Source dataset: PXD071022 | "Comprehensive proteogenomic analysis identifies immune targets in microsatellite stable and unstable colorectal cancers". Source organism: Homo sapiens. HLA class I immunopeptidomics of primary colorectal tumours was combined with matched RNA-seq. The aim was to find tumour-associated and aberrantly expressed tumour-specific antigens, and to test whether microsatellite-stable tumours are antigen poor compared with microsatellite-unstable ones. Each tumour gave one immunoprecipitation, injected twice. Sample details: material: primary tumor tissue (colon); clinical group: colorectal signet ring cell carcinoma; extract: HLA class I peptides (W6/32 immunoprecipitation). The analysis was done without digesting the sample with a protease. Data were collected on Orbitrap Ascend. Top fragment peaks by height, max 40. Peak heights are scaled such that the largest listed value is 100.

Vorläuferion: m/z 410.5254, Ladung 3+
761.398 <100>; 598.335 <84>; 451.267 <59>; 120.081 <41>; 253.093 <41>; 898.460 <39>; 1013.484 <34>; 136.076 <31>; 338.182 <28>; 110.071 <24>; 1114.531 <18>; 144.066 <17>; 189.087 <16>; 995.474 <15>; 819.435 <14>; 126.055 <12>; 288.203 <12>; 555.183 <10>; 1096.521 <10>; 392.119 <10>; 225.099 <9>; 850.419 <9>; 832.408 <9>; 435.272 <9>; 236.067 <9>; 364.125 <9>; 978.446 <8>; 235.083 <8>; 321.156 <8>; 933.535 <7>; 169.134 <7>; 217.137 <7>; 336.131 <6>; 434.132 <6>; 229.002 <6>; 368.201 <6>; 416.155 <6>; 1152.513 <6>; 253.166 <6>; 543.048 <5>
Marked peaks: 110.071: imm(H) | 120.081: imm(F) | 136.076: imm(Y) | 189.087: a2 | 225.099: int. DH-CO | 253.093: int. DH | 321.156: y2-NH3 | 338.182: y2 | 416.155: int. DHY | 451.267: y3 | 598.335: y4 | 761.398: y5 | 898.460: y6 | 995.474: y7-H2O | 1013.484: y7 | 1096.521: y8-H2O | 1114.531: y8
Putative peptide: DTDHYFLRY
Confidence: high
Elemental formula: C57H76N14O17; Share of listed intensity explained: 74%; Protein's organism: Homo sapiens